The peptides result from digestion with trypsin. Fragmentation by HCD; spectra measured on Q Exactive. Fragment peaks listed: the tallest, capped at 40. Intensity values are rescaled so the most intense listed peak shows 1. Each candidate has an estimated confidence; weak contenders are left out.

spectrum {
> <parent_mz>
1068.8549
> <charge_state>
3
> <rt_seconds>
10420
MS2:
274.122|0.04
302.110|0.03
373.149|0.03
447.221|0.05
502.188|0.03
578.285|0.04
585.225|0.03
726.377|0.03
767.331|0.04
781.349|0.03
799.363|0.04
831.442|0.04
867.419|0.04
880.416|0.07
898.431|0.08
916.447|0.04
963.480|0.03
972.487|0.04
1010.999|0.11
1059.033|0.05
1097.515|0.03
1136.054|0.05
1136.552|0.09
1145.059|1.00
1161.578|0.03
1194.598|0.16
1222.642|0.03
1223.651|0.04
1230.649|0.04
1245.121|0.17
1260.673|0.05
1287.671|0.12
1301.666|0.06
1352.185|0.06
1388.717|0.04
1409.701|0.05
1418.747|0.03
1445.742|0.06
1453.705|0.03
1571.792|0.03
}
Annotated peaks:
1161.578  y10
1409.701  y12
1010.999  y18^2
1145.059  y21^2
1194.598  y22^2
1245.121  y23^2
1301.666  y24^2
1352.185  y25^2
302.110  b2
373.149  b3
502.188  b4
916.447  b8
1059.033  y19-H2O^2
1136.054  y21-H2O^2
1136.552  y21-NH3^2
585.225  b5-H2O
799.363  b7-H2O
898.431  b8-H2O
274.122  a2
Likeliest peptide: WDAETLTVPGNPEGTQVTFSEQEINTGRK
How sure: probable, 90%
Formula: C138H214N38O50; Calculated mass: 3203.5371 Da; Error: +1.8 ppm; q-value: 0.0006; Measured neutral mass: 3203.543 Da; Order not fixed by the main ion series: W1-D2, P9-N11, P12-V17, T18-F19, S20-K29